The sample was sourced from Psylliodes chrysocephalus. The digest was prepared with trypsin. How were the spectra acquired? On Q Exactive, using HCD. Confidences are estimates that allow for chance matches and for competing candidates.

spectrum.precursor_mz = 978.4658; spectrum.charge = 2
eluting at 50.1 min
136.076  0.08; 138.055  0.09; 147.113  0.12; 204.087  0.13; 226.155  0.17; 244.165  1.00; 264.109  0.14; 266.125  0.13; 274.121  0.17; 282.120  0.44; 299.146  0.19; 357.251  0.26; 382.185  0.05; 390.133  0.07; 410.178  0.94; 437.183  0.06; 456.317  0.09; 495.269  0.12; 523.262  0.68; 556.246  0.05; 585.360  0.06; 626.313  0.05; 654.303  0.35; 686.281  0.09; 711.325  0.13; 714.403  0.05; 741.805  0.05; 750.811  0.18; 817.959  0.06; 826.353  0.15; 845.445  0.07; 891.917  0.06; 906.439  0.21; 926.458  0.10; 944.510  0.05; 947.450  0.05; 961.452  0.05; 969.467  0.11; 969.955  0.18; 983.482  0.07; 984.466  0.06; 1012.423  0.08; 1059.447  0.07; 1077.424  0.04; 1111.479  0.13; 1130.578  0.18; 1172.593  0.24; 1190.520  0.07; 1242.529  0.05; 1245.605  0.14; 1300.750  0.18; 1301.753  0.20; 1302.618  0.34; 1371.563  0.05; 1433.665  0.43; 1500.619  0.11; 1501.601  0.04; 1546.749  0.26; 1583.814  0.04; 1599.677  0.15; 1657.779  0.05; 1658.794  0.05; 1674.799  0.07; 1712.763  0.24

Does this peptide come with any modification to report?
Reportable modification: yes; deamidation on N8.

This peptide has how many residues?
Residue count: 18.

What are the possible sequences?
#1 SGHQIMGN(+0.98)GEVMEEVLPK [firm, 99%]

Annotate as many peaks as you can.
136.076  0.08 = unassigned; 138.055  0.09 = unassigned; 147.113  0.12 = y1; 204.087  0.13 = unassigned; 226.155  0.17 = y2-H2O; 244.165  1.00 = y2; 264.109  0.14 = b3-H2O; 266.125  0.13 = internal HQ; 274.121  0.17 = unassigned; 282.120  0.44 = b3; 299.146  0.19 = unassigned; 357.251  0.26 = y3; 382.185  0.05 = a4; 390.133  0.07 = internal MEE; 410.178  0.94 = b4; 437.183  0.06 = unassigned; 456.317  0.09 = y4; 495.269  0.12 = a5; 523.262  0.68 = b5; 556.246  0.05 = b11(2+); 585.360  0.06 = y5; 626.313  0.05 = unassigned; 654.303  0.35 = b6; 686.281  0.09 = b13(2+); 711.325  0.13 = b7; 714.403  0.05 = y6; 741.805  0.05 = b14-H2O(2+); 750.811  0.18 = b14(2+); 817.959  0.06 = unassigned; 826.353  0.15 = b8; 845.445  0.07 = y7; 891.917  0.06 = unassigned; 906.439  0.21 = y16(2+); 926.458  0.10 = unassigned; 944.510  0.05 = y8; 947.450  0.05 = unassigned; 961.452  0.05 = unassigned; 969.467  0.11 = prec-H2O(2+); 969.955  0.18 = prec-NH3(2+); 983.482  0.07 = unassigned; 984.466  0.06 = unassigned; 1012.423  0.08 = b10; 1059.447  0.07 = unassigned; 1077.424  0.04 = unassigned; 1111.479  0.13 = b11; 1130.578  0.18 = y10; 1172.593  0.24 = unassigned; 1190.520  0.07 = unassigned; 1242.529  0.05 = b12; 1245.605  0.14 = y11; 1300.750  0.18 = unassigned; 1301.753  0.20 = unassigned; 1302.618  0.34 = y12; 1371.563  0.05 = b13; 1433.665  0.43 = y13; 1500.619  0.11 = b14; 1501.601  0.04 = unassigned; 1546.749  0.26 = y14; 1583.814  0.04 = unassigned; 1599.677  0.15 = b15; 1657.779  0.05 = y15-NH3; 1658.794  0.05 = y15-NH3 isotope; 1674.799  0.07 = y15; 1712.763  0.24 = b16

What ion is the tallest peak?
m/z 244.165 corresponds to y2, i.e. the last 2 residues (PK), charge 1+.

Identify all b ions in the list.
b3, b4, b5, b6, b7, b8, b10, b11, b12, b13, b14, b15 and b16.

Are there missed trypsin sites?
No missed cleavages.

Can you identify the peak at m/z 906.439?
You are looking at y16(2+) at m/z 906.439, which corresponds to the last 16 residues (HQIMGNGEVMEEVLPK), charge 2+.